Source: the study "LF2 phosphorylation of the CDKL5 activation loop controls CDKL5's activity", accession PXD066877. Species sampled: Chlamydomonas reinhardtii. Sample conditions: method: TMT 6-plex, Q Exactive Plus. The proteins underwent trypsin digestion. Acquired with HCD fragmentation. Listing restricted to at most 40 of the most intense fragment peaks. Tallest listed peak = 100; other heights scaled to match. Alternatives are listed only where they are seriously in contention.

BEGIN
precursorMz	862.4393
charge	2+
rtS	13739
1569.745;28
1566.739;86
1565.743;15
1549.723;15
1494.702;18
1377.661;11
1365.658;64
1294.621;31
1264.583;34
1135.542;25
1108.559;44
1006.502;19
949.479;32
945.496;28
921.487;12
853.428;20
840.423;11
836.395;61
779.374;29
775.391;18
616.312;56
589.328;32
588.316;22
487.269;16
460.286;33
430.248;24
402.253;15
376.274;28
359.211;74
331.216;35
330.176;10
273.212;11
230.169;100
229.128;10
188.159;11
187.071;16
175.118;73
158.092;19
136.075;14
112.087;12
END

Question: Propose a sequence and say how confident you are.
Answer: [TMT6plex]-EAGEYGLGEELTAR
Probability: 99%
Could also be: none found

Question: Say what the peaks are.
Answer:
112.09 → imm(R-NH3)
136.08 → imm(Y)
158.09 → y1-NH3
175.12 → y1
187.07 → internal GE
229.13 → y2-NH3
230.17 → intact tag
330.18 → y3-NH3
331.22 → a1
359.21 → b1
402.25 → a2
430.25 → b2
460.29 → y4
487.27 → b3
588.32 → a4
589.33 → y5
616.31 → b4
775.39 → y7
779.37 → b5
836.40 → b6
853.43 → precursor-H2O++
921.49 → a7
945.50 → y9
949.48 → b7
1006.50 → b8
1108.56 → y10
1135.54 → b9
1264.58 → b10
1294.62 → y12
1365.66 → y13
1377.66 → b11

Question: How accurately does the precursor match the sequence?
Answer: The calculated m/z comes out at 862.4386, for an error of +0.8 ppm.

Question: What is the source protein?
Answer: Uncharacterized protein (CHLRE_10g432450v5, A0A2K3D9Y6), residues 977 to 990.

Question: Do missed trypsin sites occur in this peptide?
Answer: The peptide contains none.

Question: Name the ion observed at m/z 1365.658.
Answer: At m/z 1365.658: y13, corresponding to the last 13 residues (AGEYGLGEELTAR), charge 1+.